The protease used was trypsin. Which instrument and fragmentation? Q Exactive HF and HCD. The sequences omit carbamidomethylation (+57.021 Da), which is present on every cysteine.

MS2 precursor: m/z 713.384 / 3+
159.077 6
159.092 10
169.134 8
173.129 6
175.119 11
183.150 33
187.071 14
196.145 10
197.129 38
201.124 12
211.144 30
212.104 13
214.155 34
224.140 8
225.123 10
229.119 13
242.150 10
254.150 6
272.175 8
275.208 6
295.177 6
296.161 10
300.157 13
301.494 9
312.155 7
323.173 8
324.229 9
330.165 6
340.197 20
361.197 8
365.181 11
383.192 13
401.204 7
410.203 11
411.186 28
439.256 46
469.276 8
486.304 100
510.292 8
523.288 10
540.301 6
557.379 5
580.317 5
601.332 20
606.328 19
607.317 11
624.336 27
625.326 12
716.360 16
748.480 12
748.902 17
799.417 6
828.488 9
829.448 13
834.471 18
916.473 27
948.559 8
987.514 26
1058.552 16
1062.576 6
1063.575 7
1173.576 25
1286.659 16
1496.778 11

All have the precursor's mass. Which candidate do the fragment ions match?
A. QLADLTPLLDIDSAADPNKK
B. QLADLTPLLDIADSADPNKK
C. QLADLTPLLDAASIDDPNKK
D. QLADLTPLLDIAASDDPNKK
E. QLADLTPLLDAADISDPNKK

Answer: C, QLADLTPLLDAASIDDPNKK. Compare the matched b and y ions: 10 for A, 10 for B, 14 for C, 11 for D and 12 for E.

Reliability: 99%
What each peak is: 159.077: int AS, 173.129: int SI-CO, 183.150: int PL-CO, 187.071: int AD, 201.124: int SI, 211.144: int PL, 212.104: int PN, 214.155: a2, 224.140: b2-H2O, 225.123: b2-NH3, 229.119: int DL, 242.150: b2, 275.208: y2, 295.177: b3-H2O, 296.161: b3-NH3, 300.157: int LAD, 312.155: int DLT-H2O, 324.229: int PLL, 330.165: int DLT, 340.197: int PNK, 401.204: int ADLT, 410.203: b4-H2O, 411.186: b4-NH3, 439.256: int PLLD, 469.276: y4-NH3, 486.304: y4, 510.292: int PLLDA, 523.288: b5-H2O, 601.332: y5, 624.336: b6-H2O, 625.326: b6-NH3, 716.360: y6, 748.902: y14 2+, 799.417: y15 2+, 829.448: y7, 834.471: b8-H2O, 916.473: y8, 987.514: y9, 1058.552: y10, 1062.576: b10-H2O, 1063.575: b10-NH3, 1173.576: y11, 1286.659: y12, 1496.778: y14